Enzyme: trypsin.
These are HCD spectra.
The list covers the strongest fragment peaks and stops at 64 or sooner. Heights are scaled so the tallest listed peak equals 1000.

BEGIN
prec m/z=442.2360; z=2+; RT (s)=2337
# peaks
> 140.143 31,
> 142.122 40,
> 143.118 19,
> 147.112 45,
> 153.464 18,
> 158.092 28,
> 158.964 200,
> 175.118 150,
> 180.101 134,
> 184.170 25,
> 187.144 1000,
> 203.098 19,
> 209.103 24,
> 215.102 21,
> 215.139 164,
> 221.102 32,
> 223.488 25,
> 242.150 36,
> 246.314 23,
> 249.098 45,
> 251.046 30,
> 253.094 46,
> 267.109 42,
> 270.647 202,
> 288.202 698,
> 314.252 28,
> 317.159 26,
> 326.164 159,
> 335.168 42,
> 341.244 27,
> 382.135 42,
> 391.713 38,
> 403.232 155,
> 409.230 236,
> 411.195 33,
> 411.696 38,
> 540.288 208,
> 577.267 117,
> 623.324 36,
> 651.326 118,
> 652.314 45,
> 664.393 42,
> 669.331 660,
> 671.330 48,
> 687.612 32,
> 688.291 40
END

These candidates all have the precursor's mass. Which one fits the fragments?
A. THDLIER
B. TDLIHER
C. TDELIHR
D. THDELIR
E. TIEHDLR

The answer is E.

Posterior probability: 0.99
What each peak is:
158.092	y(1)-17
175.118	y(1)
187.144	a(2)
215.139	b(2)
249.098	internal EH-18
253.094	internal HD
267.109	internal EH
270.647	y(4)^2+
288.202	y(2)
326.164	y(5)-18^2+
335.168	y(5)^2+
382.135	internal EHD
391.713	y(6)^2+
403.232	y(3)
540.288	y(4)
651.326	y(5)-18
669.331	y(5)